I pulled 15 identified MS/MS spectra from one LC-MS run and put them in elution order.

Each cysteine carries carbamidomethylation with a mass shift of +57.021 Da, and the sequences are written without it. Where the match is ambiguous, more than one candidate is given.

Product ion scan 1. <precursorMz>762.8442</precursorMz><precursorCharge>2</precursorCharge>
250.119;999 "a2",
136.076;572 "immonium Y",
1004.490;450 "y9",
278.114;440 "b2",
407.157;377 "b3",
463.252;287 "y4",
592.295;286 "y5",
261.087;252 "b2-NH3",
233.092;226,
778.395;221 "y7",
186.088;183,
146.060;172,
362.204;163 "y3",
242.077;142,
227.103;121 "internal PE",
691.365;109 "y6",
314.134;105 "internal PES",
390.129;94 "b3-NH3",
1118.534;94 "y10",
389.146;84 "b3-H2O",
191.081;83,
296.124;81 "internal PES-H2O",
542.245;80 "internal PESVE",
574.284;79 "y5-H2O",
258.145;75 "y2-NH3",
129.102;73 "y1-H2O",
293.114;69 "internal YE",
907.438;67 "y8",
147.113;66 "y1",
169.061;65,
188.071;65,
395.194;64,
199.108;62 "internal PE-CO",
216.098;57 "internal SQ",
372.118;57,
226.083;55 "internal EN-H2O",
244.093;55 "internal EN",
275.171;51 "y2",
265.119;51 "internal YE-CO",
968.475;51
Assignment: NYENPESVETSQK, secure
Precursor error: -0.1 ppm
Matched intensity: 83%
Bonds covered: 11 of 12
Observed mass: 1523.674 Da

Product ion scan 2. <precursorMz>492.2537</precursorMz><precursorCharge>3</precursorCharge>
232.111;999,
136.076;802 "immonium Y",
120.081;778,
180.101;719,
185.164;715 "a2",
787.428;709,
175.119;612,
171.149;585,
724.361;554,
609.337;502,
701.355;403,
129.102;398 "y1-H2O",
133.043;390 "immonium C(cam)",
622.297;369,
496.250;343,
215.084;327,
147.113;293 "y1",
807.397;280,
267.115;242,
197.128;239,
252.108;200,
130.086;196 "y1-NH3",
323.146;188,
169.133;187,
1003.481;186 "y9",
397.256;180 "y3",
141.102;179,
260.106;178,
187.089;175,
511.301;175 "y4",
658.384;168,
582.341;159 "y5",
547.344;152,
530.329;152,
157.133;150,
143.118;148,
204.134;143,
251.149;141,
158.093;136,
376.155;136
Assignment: VICVGSNYANHIK, probable
Precursor error: -0.4 ppm
Matched intensity: 26%
Bonds covered: 5 of 12
Observed mass: 1473.739 Da
Probably co-isolated: LM[+15.9949]DLGTYR, 2+, precursor 492.74. Ions: y1 175.119, b3 376.155, y4 496.250, y5 609.337, y6 724.361

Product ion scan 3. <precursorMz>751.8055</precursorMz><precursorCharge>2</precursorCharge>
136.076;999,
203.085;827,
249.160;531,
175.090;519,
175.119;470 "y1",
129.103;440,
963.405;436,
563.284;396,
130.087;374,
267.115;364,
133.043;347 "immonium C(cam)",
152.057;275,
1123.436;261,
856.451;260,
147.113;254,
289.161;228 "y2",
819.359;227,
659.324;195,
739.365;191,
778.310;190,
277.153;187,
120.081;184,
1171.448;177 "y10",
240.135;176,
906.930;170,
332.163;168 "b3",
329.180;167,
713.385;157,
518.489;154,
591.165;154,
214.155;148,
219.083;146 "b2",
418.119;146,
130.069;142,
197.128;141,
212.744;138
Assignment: M[+15.9949]AICGSCGMMVNR, probable
Precursor error: -0.2 ppm
Matched intensity: 15%
Bonds covered: 4 of 12
Observed mass: 1501.596 Da

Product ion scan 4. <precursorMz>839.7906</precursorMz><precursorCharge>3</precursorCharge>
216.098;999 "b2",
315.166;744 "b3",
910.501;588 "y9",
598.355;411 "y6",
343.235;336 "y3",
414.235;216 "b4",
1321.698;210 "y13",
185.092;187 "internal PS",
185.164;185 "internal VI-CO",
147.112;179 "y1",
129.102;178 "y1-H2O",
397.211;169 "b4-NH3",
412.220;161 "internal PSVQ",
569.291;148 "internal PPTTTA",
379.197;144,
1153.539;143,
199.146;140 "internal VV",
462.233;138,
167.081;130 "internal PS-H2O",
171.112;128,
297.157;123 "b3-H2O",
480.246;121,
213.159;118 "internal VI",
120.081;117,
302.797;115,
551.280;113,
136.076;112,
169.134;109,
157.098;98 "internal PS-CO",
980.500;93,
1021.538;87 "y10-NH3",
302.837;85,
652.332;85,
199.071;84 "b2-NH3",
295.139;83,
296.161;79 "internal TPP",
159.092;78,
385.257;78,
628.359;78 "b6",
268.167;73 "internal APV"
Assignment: SQVVITPPTTTAPSVQPSQPSAPVK, probable
Precursor error: +0.5 ppm
Matched intensity: 77%
Bonds covered: 9 of 24
Observed mass: 2516.350 Da

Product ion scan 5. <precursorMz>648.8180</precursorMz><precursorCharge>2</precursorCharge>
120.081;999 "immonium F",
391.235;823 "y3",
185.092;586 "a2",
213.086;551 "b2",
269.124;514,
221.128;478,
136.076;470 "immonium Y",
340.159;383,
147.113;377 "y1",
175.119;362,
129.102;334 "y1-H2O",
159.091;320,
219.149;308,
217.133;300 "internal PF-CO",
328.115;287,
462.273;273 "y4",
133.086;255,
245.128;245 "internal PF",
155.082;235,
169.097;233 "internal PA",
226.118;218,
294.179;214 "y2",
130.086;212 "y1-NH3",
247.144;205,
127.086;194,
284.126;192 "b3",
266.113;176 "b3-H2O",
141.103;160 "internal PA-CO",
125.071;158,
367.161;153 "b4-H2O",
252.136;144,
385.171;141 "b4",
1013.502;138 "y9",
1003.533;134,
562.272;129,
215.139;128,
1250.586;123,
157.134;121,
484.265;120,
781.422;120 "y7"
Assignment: DPATMGYVAPFK, secure
Precursor error: -0.4 ppm
Matched intensity: 58%
Bonds covered: 8 of 11
Observed mass: 1295.621 Da

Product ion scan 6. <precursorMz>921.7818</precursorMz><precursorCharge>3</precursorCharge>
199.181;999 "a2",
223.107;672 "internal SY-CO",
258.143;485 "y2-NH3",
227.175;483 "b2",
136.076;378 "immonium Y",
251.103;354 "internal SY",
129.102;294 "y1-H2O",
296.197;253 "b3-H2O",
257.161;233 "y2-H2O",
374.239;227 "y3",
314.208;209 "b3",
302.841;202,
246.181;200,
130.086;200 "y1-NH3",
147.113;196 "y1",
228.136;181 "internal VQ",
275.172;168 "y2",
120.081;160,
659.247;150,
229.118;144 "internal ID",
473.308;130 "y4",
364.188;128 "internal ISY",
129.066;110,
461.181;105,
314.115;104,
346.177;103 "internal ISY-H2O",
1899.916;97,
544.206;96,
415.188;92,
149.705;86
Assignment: LISYIDADNQEEIERENEEVVQK, probable
Precursor error: -0.4 ppm
Matched intensity: 81%
Bonds covered: 6 of 22
Observed mass: 2762.324 Da

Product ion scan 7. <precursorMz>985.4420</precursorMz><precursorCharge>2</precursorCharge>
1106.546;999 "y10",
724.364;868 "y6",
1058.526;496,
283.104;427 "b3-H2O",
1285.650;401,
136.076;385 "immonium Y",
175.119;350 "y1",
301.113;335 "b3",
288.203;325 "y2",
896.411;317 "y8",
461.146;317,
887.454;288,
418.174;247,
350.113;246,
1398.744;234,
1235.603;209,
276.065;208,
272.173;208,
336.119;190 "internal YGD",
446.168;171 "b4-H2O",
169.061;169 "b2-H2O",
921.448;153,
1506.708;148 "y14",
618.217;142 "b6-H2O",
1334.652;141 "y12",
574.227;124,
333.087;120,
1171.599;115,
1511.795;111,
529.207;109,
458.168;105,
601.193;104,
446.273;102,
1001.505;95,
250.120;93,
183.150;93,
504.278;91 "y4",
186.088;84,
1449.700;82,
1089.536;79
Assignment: EGNYGDVEPIGDGYSELR, secure
Precursor error: -0.3 ppm
Matched intensity: 53%
Bonds covered: 9 of 17
Observed mass: 1968.869 Da

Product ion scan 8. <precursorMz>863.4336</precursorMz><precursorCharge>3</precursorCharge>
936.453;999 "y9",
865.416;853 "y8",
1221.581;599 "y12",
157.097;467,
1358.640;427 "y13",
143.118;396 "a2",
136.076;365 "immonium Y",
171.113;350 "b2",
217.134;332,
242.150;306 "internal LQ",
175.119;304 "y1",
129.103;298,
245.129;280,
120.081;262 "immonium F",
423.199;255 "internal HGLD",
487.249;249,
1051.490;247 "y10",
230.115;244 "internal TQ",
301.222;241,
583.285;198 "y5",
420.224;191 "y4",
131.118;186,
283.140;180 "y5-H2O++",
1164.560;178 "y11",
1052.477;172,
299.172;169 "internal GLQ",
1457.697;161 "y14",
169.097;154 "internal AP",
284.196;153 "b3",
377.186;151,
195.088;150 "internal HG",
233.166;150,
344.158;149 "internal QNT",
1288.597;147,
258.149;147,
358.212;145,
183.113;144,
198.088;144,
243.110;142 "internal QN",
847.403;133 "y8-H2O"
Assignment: LGLQNTQFQTVHGLDAPGQYSSAR, secure
Precursor error: +0.4 ppm
Matched intensity: 70%
Bonds covered: 12 of 23
Observed mass: 2587.279 Da

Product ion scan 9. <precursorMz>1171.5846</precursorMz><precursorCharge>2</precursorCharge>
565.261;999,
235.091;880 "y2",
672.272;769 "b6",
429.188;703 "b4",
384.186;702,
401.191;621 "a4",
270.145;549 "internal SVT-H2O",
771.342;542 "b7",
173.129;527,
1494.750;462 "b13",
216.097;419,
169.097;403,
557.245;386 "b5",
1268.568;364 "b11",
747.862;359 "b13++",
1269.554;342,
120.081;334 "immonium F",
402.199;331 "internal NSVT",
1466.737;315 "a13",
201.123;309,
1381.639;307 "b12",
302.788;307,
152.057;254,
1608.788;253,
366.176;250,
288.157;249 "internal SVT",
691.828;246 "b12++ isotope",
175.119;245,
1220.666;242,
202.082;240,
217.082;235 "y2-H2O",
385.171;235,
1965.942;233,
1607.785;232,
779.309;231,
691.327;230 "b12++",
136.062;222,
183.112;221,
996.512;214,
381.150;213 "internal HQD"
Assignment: SGFHQDVPREDIIINSVTVSE, probable
Precursor error: -0.2 ppm
Matched intensity: 53%
Bonds covered: 8 of 20
Observed mass: 2341.155 Da

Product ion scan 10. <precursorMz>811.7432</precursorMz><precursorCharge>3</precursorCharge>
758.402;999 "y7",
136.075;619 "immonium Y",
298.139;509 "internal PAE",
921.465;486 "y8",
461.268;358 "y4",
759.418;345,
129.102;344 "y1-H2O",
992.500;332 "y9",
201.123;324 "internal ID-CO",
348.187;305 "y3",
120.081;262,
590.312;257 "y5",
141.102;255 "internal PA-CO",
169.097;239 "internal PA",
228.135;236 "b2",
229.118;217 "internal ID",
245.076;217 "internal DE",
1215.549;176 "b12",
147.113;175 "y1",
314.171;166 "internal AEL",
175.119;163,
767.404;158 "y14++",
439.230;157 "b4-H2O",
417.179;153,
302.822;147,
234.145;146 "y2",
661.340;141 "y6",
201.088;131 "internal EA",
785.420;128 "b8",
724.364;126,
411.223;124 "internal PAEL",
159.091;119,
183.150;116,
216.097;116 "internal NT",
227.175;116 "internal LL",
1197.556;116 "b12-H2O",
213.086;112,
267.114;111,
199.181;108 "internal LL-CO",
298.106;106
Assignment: INTQGGTIDEADLLAYPAELNSK, secure
Precursor error: +0.3 ppm
Matched intensity: 81%
Bonds covered: 13 of 22
Observed mass: 2432.208 Da

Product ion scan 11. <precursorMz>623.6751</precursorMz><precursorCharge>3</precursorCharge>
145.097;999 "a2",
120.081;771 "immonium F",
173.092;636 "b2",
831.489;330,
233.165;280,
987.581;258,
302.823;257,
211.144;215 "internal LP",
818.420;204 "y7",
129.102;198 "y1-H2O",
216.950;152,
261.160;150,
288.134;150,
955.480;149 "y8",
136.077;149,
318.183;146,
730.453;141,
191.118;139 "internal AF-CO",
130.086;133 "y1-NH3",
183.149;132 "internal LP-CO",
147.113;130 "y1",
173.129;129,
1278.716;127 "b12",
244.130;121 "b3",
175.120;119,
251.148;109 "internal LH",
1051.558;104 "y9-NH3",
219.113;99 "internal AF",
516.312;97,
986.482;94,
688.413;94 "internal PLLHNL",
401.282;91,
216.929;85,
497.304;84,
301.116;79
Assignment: TAAFSLPLLHNLDESLK, probable
Precursor error: -0.5 ppm
Matched intensity: 61%
Bonds covered: 6 of 16
Observed mass: 1868.003 Da
Probably co-isolated: LFGVTTLDIIR, 2+, precursor 624.37. Ions: y1 175.120, b2 261.160, b3 318.183, y4 516.312, y7 831.489, y9 987.581

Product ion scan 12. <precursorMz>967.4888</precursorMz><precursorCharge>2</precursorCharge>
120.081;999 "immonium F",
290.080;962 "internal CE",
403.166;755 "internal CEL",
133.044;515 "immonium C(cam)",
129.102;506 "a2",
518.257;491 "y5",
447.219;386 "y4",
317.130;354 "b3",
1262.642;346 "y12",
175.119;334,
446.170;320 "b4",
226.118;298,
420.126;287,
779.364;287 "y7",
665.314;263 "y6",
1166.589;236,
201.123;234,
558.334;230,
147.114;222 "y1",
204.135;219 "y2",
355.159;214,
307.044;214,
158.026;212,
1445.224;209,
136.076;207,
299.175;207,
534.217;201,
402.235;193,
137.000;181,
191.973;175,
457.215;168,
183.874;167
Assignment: GVCELLGLEALNFANEGK, secure
Precursor error: +0.8 ppm
Matched intensity: 63%
Bonds covered: 9 of 17
Observed mass: 1932.963 Da

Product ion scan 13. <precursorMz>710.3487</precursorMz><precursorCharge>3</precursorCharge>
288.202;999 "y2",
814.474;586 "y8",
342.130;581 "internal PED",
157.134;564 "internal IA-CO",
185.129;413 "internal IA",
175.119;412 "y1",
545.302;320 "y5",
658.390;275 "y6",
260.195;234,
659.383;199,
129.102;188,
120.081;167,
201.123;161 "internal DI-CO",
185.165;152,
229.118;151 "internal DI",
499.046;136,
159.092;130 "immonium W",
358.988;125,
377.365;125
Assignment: WEGTGQMPEDIAGVIAADLR, probable
Precursor error: -0.8 ppm
Matched intensity: 78%
Bonds covered: 5 of 19
Observed mass: 2128.024 Da

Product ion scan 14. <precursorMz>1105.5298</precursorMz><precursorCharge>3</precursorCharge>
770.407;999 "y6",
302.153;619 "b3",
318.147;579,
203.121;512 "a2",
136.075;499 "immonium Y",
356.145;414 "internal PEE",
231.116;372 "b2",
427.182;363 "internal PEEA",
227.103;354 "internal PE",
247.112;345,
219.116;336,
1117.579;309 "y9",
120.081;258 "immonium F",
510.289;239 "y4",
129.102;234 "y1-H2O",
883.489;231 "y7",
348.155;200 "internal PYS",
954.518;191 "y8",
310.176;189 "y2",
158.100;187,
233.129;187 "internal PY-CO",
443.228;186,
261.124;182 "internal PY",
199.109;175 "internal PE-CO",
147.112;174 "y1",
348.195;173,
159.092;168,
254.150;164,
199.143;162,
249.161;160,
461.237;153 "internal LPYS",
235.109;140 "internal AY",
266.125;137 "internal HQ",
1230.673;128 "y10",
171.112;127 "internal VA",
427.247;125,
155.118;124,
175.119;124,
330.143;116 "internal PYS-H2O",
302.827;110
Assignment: MVAVFDTAFHQTM[+15.9949]PEEAYLYALPYSLYK, probable; M[+15.9949]VAVFDTAFHQTMPEEAYLYALPYSLYK, outside chance
Precursor error: -1.2 ppm
Matched intensity: 72%
Bonds covered: 10 of 27
Observed mass: 3313.568 Da

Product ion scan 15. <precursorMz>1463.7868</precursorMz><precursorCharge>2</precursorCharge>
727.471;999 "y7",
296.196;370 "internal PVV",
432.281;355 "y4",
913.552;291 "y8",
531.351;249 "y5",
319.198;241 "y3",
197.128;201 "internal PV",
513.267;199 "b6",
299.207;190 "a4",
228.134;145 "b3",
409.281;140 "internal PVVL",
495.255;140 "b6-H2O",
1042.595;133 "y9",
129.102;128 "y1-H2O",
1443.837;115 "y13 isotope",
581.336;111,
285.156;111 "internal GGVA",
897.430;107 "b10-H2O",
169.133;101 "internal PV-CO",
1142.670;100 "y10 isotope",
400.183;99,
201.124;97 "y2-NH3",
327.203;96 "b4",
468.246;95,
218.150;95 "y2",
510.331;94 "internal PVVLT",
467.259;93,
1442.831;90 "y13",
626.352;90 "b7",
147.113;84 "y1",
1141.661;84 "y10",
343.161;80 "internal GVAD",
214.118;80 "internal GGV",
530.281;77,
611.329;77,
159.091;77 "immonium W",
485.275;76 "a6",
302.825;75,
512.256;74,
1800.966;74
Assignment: LGGVADLSDSLVEEVTSLVEWPVVLTAK, secure
Precursor error: +0.1 ppm
Matched intensity: 87%
Bonds covered: 14 of 27
Observed mass: 2925.559 Da

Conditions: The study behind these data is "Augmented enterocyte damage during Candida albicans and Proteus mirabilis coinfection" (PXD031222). The study covers Candida albicans and Proteus mirabilis HI4320. Sample details: strain: HI4320; medium: KBM cell culture medium; treatment: none (unconditioned medium); time: 5 h. The proteins underwent trypsin digestion. Run on Q Exactive HF.